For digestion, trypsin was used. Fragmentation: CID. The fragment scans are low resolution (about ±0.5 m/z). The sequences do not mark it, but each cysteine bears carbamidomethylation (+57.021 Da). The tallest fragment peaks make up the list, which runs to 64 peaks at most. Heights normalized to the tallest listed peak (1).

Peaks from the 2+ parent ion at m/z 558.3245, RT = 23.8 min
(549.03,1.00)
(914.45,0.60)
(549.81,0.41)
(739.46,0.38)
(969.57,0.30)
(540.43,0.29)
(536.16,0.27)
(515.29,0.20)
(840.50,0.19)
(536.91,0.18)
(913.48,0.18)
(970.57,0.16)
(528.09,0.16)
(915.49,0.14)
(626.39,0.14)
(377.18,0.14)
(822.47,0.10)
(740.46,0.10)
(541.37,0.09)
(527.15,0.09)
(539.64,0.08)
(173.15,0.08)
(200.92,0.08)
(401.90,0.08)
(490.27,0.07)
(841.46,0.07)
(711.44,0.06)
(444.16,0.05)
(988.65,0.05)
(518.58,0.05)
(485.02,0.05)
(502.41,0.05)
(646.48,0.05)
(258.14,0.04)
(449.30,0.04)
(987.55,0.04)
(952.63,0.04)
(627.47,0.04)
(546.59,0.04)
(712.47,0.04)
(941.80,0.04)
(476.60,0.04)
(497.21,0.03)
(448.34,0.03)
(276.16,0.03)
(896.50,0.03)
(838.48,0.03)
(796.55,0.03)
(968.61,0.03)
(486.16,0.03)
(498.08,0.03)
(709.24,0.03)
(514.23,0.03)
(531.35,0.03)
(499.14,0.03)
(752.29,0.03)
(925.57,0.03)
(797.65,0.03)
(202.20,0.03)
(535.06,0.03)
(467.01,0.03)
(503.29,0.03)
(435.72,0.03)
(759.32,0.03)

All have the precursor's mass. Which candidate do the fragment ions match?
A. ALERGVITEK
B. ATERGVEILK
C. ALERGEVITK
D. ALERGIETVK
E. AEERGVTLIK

ALERGVITEK, candidate A. How many b and y ions does each candidate match? 11 for A, 6 for B, 5 for C, 7 for D and 5 for E.

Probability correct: 99%
Fragment matches:
276.16: y2
377.18: y3
490.27: y4
646.48: y6
626.39: b6
739.46: b7
840.50: b8
969.57: b9
258.14: y2-H2O
913.48: y8-H2O
822.47: b8-H2O
711.44: a7
549.03: precursor-H2O++
627.47: b6 isotope
740.46: b7 isotope
841.46: b8 isotope
970.57: b9 isotope